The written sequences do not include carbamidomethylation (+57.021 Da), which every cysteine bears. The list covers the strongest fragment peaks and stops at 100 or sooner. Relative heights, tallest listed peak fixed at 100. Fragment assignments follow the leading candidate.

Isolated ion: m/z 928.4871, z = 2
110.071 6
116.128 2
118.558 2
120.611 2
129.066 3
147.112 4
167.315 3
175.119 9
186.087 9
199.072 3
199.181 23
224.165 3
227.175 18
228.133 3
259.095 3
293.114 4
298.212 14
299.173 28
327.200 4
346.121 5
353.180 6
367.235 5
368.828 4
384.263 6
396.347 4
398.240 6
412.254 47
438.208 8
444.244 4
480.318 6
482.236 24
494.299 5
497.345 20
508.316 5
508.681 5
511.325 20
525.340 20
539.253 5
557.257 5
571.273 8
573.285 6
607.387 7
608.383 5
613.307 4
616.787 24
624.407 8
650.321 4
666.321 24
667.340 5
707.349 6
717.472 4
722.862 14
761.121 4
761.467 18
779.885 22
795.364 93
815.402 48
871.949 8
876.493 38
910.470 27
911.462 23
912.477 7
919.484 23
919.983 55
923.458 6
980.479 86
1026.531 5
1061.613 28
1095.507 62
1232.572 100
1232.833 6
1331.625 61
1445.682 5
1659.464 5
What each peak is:
y1 +R 175.12
y4 +GSY 482.24
y7 +PSE 795.36
y8 +K 923.46
y9 +G 980.48
y10 +D 1095.51
y11 +H 1232.57
y11²⁺ 616.79
y12 +V 1331.63
y12²⁺ 666.32
y13²⁺ +I 722.86
y14²⁺ +N 779.89
y15²⁺ +A 815.40
y16²⁺ +I 871.95
b2 +LI 227.18
b3 +A 298.21
b4 +N 412.25
b5 +I 525.34
b6 +V 624.41
b7 +H 761.47
b8 +D 876.49
b10 +GK 1061.61
y10-H2O²⁺ 539.25
b5-NH3 508.32
b6-NH3 607.39
a2 199.18
a4 384.26
a5 497.35
p-H2O²⁺ 919.48
internal AN 186.09
internal NI 228.13
internal IAN 299.17
internal NIV 327.20
internal ANIV 398.24
internal HDGK 438.21
imm. H 110.07
What it could be:
  LIANIVHDGKPSEGSYR, probability 99%
Modifications: none
Chemical formula: C81H130N24O26
Monoisotopic mass: 1854.9588 Da
Taxon: Homo sapiens

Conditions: Species of origin: Homo sapiens. The method of fragmentation was HCD.